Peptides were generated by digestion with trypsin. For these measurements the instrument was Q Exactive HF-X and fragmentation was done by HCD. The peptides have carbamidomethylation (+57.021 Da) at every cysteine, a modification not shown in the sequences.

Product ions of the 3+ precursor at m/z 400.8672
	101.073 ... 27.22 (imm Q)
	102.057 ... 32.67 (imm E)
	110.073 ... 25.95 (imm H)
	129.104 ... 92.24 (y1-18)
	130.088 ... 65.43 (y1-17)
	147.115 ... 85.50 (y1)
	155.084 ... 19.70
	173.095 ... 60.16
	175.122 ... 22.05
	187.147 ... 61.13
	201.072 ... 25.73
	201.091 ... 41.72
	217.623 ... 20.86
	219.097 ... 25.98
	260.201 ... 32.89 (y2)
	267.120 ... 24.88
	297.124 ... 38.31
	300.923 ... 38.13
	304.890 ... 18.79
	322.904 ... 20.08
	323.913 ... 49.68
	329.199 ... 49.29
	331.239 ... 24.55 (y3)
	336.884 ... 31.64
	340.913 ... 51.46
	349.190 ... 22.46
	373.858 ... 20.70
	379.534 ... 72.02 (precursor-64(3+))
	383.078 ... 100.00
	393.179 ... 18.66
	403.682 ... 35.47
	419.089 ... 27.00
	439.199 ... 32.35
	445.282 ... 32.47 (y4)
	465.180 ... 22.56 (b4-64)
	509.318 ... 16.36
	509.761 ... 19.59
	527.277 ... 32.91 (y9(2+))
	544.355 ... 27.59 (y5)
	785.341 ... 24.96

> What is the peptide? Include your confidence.
M[+15.9949]DEHQVNALK [99%]